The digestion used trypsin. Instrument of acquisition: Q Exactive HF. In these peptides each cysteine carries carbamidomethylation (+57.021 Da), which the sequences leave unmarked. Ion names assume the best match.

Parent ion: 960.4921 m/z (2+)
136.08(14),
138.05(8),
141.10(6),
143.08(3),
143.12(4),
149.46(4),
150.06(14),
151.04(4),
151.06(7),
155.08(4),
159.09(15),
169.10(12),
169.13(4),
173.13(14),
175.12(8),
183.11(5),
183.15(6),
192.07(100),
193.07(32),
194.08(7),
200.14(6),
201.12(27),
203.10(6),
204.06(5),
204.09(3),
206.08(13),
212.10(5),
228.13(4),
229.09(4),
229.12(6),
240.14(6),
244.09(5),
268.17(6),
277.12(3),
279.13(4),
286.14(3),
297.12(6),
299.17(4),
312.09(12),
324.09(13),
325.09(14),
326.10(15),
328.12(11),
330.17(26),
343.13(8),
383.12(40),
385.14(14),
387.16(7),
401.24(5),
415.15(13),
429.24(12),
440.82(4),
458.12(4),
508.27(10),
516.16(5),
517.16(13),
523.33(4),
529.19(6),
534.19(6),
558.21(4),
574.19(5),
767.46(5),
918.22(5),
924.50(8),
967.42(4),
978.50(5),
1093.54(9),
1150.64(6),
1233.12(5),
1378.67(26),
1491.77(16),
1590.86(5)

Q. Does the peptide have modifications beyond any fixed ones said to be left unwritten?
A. No, there is none to report.

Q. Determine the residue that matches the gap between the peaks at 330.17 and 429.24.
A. The gap equals 99.07 and corresponds to valine (V), which has a residue mass of 99.07.

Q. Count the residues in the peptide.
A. 16 residues in total.

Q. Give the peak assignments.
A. 159.09 immonium W; 173.13 a2+; 175.12 y1+; 183.11 b2-H2O+; 201.12 b2+; 330.17 b3+; 429.24 b4+; 508.27 y3+; 978.50 y7+; 1093.54 y8+; 1378.67 y11+; 1491.77 y12+

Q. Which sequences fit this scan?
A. SLEVIGDIDELLDWFR
Confidence in the match: 99%

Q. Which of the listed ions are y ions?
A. y1, y3, y7, y8, y11 and y12.

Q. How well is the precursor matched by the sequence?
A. Theoretical m/z 960.4911; mass error +1.0 ppm.

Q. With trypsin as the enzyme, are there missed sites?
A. There are none.